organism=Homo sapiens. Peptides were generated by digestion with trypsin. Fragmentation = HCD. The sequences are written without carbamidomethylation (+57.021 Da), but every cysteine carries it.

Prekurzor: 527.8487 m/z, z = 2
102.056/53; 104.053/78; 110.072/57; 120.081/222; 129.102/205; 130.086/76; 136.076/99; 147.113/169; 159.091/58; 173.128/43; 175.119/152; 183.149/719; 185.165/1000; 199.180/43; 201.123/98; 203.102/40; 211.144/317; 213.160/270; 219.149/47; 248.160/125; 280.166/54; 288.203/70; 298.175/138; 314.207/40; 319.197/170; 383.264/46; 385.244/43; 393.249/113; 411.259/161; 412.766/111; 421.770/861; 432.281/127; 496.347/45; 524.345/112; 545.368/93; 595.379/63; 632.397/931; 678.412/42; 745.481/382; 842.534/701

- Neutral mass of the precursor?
  The m/z less the proton mass (1.00728), all multiplied by 2, is 1053.683 Da.

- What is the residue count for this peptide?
  10 amino acid residues.

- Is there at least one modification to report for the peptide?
  The answer is no.

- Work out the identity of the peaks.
    147.113 y_1
  248.160 y_2
  319.197 y_3
  432.281 y_4
  545.368 y_5
  632.397 y_6
  745.481 y_7
  842.534 y_8
  421.770 y_8^2
  213.160 b_2
  129.102 y_1-H2O
  130.086 y_1-NH3
  412.766 y_8-H2O^2
  185.165 a_2
  173.128 LS-CO internal
  183.149 LP-CO internal
  201.123 LS internal
  211.144 LP internal
  280.166 PLS-H2O internal
  298.175 PLS internal
  314.207 LSL internal
  385.244 SLIA internal
  411.259 LPLS internal
  524.345 PLSLI internal
  595.379 PLSLIA internal

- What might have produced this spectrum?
  VLPLSLIATK
Confidence: secure, 99%

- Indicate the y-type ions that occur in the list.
  y1, y2, y3, y4, y5, y6, y7 and y8.

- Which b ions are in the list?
  b2.

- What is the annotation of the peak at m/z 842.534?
  The ion y_8 accounts for m/z 842.534: the last 8 residues (PLSLIATK), charge 1+.

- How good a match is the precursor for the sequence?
  Expected m/z 527.8472; deviation +2.9 ppm.